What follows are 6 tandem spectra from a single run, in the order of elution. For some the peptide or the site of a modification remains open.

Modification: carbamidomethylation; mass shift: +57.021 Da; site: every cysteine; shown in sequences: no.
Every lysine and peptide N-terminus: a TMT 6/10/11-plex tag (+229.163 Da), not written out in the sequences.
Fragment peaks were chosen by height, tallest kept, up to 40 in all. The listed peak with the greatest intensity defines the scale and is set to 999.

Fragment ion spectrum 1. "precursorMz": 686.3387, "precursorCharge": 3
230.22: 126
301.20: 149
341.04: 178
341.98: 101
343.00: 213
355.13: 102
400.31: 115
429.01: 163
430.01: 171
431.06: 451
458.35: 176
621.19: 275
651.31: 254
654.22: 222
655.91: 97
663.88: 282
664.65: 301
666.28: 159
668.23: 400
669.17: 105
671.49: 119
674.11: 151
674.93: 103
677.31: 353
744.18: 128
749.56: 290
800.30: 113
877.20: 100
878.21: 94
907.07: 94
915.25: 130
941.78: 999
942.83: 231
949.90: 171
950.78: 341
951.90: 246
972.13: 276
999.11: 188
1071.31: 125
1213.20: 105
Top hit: EVYQQQQYGSGGRGN[Deamidated]R - 65% / something else - 35%
Assignments: 800.30 [y14(2+)]; 458.35 [b2]; 677.31 [b9(2+)]; 941.78 [b15(2+)]; 668.23 [b9-18(2+)]; 749.56 [b11(2+) or b4]

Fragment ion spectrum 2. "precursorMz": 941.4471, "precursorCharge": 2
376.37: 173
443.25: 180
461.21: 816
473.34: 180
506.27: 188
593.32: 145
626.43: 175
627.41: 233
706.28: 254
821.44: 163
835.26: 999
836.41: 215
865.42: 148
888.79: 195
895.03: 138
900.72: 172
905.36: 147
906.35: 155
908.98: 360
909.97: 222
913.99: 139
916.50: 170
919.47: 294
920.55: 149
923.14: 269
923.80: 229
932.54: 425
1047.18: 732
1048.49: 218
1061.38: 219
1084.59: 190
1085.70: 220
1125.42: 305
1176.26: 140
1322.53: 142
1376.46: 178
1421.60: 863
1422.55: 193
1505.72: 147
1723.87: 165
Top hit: FESLEPEMNN[Deamidated]QASR - 99%
Calculated monoisotopic mass: 1880.8777 Da
Precursor mass error: +1.0 ppm
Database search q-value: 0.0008
Source protein: Spectrin beta chain, non-erythrocytic 1 (SPTBN1, Q01082)
Assignments: 461.21 [y4]; 821.44 [y7]; 1047.18 [y9]; 1176.26 [y10]; 1376.46 [y12]; 1505.72 [y13]; 506.27 [b2]; 593.32 [b3]; 706.28 [b4]; 835.26 [b5]; 1061.38 [b7]; 1421.60 [b10]; 443.25 [y4-18]; 932.54 [precursor-18(2+)]; 836.41 [b5 iso1]; 1422.55 [b10 iso1]

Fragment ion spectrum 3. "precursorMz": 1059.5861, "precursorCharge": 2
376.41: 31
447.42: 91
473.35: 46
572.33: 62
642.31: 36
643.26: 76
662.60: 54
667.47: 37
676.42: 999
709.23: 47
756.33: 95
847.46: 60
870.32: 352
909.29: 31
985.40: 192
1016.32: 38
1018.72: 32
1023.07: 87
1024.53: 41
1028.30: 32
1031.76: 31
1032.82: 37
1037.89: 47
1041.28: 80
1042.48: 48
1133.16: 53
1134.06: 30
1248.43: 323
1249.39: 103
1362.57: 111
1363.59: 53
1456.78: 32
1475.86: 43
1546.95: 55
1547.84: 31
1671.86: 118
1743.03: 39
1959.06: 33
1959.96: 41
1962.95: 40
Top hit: N[Deamidated]QVALNPQNTVFDAK - 65% / NQ[Deamidated]VALNPQNTVFDAK - 30%
Source protein: Heat shock 70 kDa protein 1A (HSPA1A, P0DMV8)
Assignments, assuming the first: 376.41 [y1]; 447.42 [y2]; 709.23 [y4]; 909.29 [y6]; 1023.07 [y7]; 1248.43 [y9]; 1362.57 [y10]; 1475.86 [y11]; 1546.95 [y12]; 473.35 [b2]; 572.33 [b3]; 643.26 [b4]; 756.33 [b5]; 870.32 [b6]; 1671.86 [b13]; 1743.03 [b14]; 1249.39 [y9 iso1]; 1363.59 [y10 iso1]; 1547.84 [y12 iso1]

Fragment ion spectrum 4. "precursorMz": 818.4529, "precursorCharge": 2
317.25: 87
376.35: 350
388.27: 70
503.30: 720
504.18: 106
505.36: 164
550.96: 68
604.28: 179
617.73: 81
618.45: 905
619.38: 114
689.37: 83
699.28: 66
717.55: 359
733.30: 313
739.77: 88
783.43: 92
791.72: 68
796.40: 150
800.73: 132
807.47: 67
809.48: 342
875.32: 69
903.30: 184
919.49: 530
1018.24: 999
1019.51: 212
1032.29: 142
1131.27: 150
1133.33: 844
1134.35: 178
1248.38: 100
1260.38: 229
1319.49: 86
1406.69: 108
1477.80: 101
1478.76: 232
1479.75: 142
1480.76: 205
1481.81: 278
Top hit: SADTLWDIQ[Deamidated]K - 99%
Calculated monoisotopic mass: 1634.8921 Da
Precursor mass error: -0.5 ppm
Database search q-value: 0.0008
Source protein: L-lactate dehydrogenase B chain (LDHB, P07195)
Assignments: 376.35 [y1]; 505.36 [y2]; 618.45 [y3]; 733.30 [y4]; 919.49 [y5]; 1032.29 [y6]; 1133.33 [y7]; 1248.38 [y8]; 1319.49 [y9]; 317.25 [b1]; 388.27 [b2]; 503.30 [b3]; 604.28 [b4]; 717.55 [b5]; 903.30 [b6]; 1018.24 [b7]; 1131.27 [b8]; 1260.38 [b9]; 699.28 [b5-18]; 689.37 [a5]; 875.32 [a6]; 809.48 [precursor-18(2+)]; 504.18 [b3 iso1]; 619.38 [y3 iso1]; 1134.35 [y7 iso1]

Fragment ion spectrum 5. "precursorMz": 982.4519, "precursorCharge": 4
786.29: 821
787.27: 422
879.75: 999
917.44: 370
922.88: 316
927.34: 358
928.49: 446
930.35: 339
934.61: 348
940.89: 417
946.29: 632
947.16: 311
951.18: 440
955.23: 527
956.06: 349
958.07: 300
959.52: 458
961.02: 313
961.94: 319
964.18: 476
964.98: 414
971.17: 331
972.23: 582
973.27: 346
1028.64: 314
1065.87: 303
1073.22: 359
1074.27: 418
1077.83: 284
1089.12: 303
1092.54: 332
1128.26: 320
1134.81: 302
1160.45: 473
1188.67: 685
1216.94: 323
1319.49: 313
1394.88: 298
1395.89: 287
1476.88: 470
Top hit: DN[Deamidated]LTLWTSDM[Oxidation]QGDGEEQNKEALQDVEDENQ - 25% / DNLTLWTSDM[Oxidation]QGDGEEQNKEALQDVEDENQ selected as M+1 - 10% / DNLTLWTSDM[Oxidation]QGDGEEQN[Deamidated]KEALQDVEDENQ - 10% / DNLTLWTSDM[Oxidation]Q[Deamidated]GDGEEQNKEALQDVEDENQ - 5% / something else - 50%
Assignments, assuming the first: 1089.12 [y9]; 1160.45 [y10]; 1188.67 [y19(2+)]; 955.23 [b15(2+)]; 1319.49 [b19(2+)]; 1074.27 [b7 or y16(2+)]

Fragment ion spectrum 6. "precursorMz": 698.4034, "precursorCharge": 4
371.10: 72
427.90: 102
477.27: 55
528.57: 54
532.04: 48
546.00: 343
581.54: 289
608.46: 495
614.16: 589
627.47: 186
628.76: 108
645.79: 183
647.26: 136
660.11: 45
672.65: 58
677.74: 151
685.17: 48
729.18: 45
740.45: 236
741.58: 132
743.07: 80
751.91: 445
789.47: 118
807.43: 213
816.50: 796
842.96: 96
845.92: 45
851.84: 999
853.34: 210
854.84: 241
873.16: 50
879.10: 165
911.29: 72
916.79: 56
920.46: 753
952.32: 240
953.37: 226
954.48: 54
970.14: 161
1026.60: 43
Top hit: unidentified

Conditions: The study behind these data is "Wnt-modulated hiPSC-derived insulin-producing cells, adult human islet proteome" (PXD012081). Derived from Homo sapiens. The sample: run type: fraction series; material: hiPSC-derived pancreatic endocrine cells and adult pancreatic islets (mixed in TMT pool); extract: basic pH reversed-phase peptide fraction. Cleaved with trypsin. Instrument used: Orbitrap Fusion. Fragmentation used: CID. The fragment scans are low resolution (about ±0.5 m/z).